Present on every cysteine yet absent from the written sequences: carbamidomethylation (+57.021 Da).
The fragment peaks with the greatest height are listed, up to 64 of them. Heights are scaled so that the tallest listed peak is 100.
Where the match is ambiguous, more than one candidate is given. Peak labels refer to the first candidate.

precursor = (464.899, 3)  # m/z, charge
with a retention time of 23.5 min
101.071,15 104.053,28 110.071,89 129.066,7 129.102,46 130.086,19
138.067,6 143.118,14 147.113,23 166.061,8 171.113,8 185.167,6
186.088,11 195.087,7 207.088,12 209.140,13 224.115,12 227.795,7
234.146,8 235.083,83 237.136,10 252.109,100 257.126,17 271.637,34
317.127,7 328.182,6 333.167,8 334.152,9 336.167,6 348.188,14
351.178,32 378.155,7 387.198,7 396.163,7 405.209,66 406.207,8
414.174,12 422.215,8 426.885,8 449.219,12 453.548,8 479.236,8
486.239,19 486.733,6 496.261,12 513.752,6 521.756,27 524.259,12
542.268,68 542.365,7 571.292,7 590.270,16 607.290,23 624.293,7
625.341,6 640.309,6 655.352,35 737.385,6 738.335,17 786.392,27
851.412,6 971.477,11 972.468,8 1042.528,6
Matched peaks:
* 147.113 = y1
* 234.146 = y2
* 348.188 = y4
* 405.209 = y5
* 542.268 = y6
* 271.637 = y6^2
* 655.352 = y7
* 328.182 = y7^2
* 786.392 = y8
* 971.477 = y10
* 486.239 = y10^2
* 521.756 = y11^2
* 571.292 = y12^2
* 426.885 = y13^3
* 252.109 = b2
* 351.178 = b3
* 422.215 = b4
* 479.236 = b5
* 607.290 = b6
* 738.335 = b7
* 851.412 = b8
* 129.102 = y1-18
* 130.086 = y1-17
* 387.198 = y5-18
* 524.259 = y6-18
* 449.219 = y9-17^2
* 235.083 = b2-17
* 333.167 = b3-18
* 334.152 = b3-17
* 590.270 = b6-17
* 224.115 = a2
* 129.066 = internal-AG
* 143.118 = internal-VA-28
* 171.113 = internal-VA
* 186.088 = internal-GQ
* 195.087 = internal-HG
* 209.140 = internal-HV-28
* 237.136 = internal-HV
* 257.126 = internal-AGQ
* 317.127 = internal-GQM
* 101.071 = Q immonium
* 104.053 = M immonium
* 110.071 = H immonium
Peptide: NHVAGQMLHGGGSK
Est. probability: 99%
Close rivals: none in contention
Mods: none; Calculated mass: 1391.6728 Da; Share of listed intensity explained: 87%; From protein: Carnitine O-acetyltransferase (Crat, P47934); Species: Mus musculus; Observed mass: 1391.675 Da; Stretches of unproven order: none

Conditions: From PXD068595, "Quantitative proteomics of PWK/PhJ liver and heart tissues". The sample originates from Mus musculus. Experimental condition: strain: PWK/PhJ; material: heart. The proteins were cleaved with trypsin. The mass spectrometer used was Orbitrap Exploris 480, with HCD as the fragmentation method.